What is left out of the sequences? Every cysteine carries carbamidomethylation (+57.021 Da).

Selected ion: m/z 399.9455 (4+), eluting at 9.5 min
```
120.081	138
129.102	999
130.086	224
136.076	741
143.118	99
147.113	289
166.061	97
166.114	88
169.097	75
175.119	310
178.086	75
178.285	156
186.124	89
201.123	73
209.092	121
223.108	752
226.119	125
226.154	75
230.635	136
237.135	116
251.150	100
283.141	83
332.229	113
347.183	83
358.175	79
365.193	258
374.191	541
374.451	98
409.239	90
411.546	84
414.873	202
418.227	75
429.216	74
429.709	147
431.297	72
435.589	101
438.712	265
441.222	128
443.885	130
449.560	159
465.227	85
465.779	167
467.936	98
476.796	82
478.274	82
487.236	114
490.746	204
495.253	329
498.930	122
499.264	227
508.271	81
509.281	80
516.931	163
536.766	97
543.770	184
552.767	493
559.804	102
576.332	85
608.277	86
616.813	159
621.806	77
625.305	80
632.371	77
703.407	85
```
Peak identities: 175.119 -> y1, 166.114 -> y2++, 230.635 -> y3++, 374.191 -> y6++, 438.712 -> y7++, 495.253 -> y8++, 552.767 -> y9++, 616.813 -> y10++, 411.546 -> y10+++, 449.560 -> y11+++, 429.709 -> y7-H2O++, 223.108 -> a2, 136.076 -> immonium Y
Putative peptide: SYNKDLESAEERR
Posterior probability: 99%
PTMs: none; Formula: C65H105N21O26; Mass error: -0.7 ppm; Matched intensity: 38%; Bonds covered: 9 of 12; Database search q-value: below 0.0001; Protein: 26S proteasome non-ATPase regulatory subunit 3 (Psmd3, P14685); Organism: Mus musculus; Measured neutral mass: 1595.753 Da

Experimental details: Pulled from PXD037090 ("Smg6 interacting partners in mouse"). Sampled organism(s): Mus musculus. The sample: material: chromatoid body from testis; genotype: control (Smg6 floxed, Ngn3-Cre negative); extract: DDX4 immunoprecipitation (chromatoid body isolation). The peptides come from proteins digested with trypsin. Mass spectrometer LTQ Orbitrap Elite, fragmentation HCD.